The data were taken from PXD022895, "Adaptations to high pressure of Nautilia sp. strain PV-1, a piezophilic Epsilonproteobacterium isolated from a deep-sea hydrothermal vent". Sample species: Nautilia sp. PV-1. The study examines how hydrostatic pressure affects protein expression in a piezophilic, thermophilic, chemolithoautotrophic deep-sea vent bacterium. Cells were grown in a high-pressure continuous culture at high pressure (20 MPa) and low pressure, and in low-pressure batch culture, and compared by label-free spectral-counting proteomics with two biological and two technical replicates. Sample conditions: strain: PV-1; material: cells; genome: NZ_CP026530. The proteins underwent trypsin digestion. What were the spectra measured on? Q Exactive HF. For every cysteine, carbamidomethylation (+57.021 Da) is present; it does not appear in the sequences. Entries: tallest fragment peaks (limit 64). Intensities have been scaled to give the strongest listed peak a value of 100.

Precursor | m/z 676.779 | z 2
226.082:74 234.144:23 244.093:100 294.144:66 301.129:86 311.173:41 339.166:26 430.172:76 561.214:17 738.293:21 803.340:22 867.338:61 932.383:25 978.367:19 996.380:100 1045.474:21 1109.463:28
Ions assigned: b2-H2O 226.082, b2 244.093, b3-H2O 339.166, y6 738.293, y7-CH4SO 803.340, y7 867.338, y8-CH4SO 932.383, y8-H2O 978.367, y8 996.380, y9 1109.463
Proposed peptide: ENIEEEM(ox)DAEK
Estimated confidence: probable
Intensity explained: 59% | Cleavages seen: 4 of 10 | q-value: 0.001 | Protein: Rubrerythrin subfamily (NAMH_1225, B9L5I0) | Precursor neutral mass: 1351.543 Da